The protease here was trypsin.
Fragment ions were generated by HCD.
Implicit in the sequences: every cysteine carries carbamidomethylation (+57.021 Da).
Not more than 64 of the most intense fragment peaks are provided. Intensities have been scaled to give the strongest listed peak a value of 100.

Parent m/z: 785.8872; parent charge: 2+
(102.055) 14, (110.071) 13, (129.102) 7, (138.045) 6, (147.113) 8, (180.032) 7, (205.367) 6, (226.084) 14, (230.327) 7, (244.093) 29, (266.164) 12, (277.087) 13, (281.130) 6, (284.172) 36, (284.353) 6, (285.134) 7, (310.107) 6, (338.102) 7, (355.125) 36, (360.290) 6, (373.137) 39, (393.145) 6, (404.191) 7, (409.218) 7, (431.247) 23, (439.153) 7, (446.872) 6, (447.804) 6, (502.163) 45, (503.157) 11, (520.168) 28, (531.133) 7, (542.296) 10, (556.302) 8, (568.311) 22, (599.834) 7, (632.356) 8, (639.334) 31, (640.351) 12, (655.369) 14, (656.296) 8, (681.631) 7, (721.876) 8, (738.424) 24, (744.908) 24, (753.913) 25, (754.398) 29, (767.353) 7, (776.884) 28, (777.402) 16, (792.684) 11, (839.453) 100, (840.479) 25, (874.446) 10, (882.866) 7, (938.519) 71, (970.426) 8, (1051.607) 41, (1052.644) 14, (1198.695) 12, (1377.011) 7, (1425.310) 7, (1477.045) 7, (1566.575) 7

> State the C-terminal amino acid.
K (lysine).

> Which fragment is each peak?
147.11 is y1 +K, 284.17 is y2 +H, 431.25 is y3 +F, 639.33 is y5 +AH, 839.45 is y7 +TV, 938.52 is y8 +V, 1051.61 is y9 +L, 599.83 is y10²⁺ +M[+15.9949], 244.09 is b2 +EN, 373.14 is b3 +E, 520.17 is b4 +M[+15.9949], 129.10 is y1-H2O, 266.16 is y2-H2O, 226.08 is b2-H2O, 355.13 is b3-H2O, 502.16 is b4-H2O, 102.06 is a1, 776.88 is precursor-H2O²⁺, 277.09 is internal EM[+15.9949], 285.13 is internal HF, 409.22 is internal TVAH, 110.07 is immonium H

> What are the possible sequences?
ENEM[+15.9949]LVTVAHFHK 0.99

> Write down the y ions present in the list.
y1, y2, y3, y5, y7, y8, y9 and y10.